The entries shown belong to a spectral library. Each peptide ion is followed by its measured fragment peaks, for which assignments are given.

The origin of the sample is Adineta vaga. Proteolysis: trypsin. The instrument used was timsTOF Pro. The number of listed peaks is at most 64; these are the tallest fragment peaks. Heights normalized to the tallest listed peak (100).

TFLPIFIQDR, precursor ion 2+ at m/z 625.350
221.13 18 a2
222.13 3
249.12 14 b2
358.21 3 internal FLP
362.21 3 b3
401.18 1 y3-NH3
418.21 2 y3
419.21 2
443.31 2
444.75 20 y7++
459.26 1 b4
471.30 2 internal FLPI
501.29 7 y8++
514.26 1 y4-NH3
531.29 14 y4
599.35 1 internal PIFIQ
658.33 1
661.33 2 y5-NH3
678.36 42 y5
681.36 1
714.38 2 internal PIFIQD
791.44 23 y6
871.48 2 y7-NH3
872.47 3
888.46 6
888.49 100 y7
1001.58 15 y8
Probability correct: 99%

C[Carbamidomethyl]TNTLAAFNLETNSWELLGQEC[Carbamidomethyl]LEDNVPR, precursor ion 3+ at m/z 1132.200
272.17 82 y2
299.17 11 internal LGQ
338.21 15
426.17 13
429.22 17
460.17 24
477.17 32 b4
485.28 22 y4
532.20 10
541.30 17
546.25 12
572.26 25 b5-H2O
587.77 11
590.26 38 b5
592.26 11
600.31 48 y5
601.23 22
603.32 11
629.29 14
630.29 17 y10++
643.28 36 b6-H2O
644.27 27 b6-NH3
650.29 14 y11-NH3++
658.80 16 y11++
659.30 18 y11++ isotope
661.30 65 b6
706.83 24 y12-NH3++
714.32 46 b7-H2O
715.30 35 b7-NH3
715.34 14 y12++
715.84 14 y12++ isotope
729.35 74 y6
732.33 48 b7
747.30 16
771.89 14 y13++
772.37 18
775.29 11
821.87 10
840.39 10
842.44 35 y7
860.37 12
862.39 21 b8-NH3
879.41 26 b8
910.40 16
918.41 14
926.92 23
927.41 44
929.94 12
974.42 29
975.93 11
984.47 14 y8-H2O
1002.46 37 y8
1046.43 15
1081.01 15
1088.53 14 b10-H2O
1106.53 21 b10
1121.49 15
1235.57 11 b11
1259.58 14 y10
1299.57 25 y11-NH3
1316.59 100 y11
1404.17 16
1429.67 25 y12
1564.70 10
Probability correct: 99%